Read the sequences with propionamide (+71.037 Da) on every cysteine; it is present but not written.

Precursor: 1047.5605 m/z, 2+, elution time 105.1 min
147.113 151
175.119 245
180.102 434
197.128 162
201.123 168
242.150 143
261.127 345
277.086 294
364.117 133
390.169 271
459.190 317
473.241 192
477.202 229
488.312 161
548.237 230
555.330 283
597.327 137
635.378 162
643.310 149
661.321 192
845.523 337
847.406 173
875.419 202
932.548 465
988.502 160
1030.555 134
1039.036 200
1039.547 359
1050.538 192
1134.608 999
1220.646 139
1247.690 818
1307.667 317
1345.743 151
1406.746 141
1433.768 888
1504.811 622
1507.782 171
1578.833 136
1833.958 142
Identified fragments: y1 +K at 147.11, y4 +DLI at 488.31, y5 +F at 635.38, y7 +PL at 845.52, y8 +S at 932.55, y10 +SD at 1134.61, y11 +L at 1247.69, y12 +W at 1433.77, y13 +A at 1504.81, y16 +ESL at 1833.96, b2 +IM(ox) at 261.13, b3 +E at 390.17, b4 +S at 477.20, b6 +LA at 661.32, b7 +W at 847.41, y9-NH3 at 1030.56, b2-CH4SO at 197.13, b4-H2O at 459.19, b6-CH4SO at 597.33, b6-H2O at 643.31, p-NH3++ at 1039.04, int. SL at 201.12, int. M(ox)E at 277.09, int. M(ox)ES at 364.12, int. PLFD at 473.24
Candidates, best first: {"IM(ox)ESLAWLSDSPLFDLIK": "90%"}
Mods: oxidation on M2 | Elemental formula: C97H152N20O29S | Calculated mass: 2093.0755 Da | Backbone bonds with an ion: 12 of 17 | Protein: Retinoblastoma-associated protein (RB1, P06400) | Precursor neutral mass: 2093.106 Da | Residues whose order the peaks leave open: I1-M2, S9-D10, P12-L13, D15-I17

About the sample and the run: The sample under study is from Homo sapiens. Sample conditions: material: anti-Flag immunoprecipitate from whole-cell lysate; extract: Flag affinity pull-down, SDS-PAGE gel bands. Protease: trypsin. For these measurements the instrument was Q Exactive HF and fragmentation was done by HCD.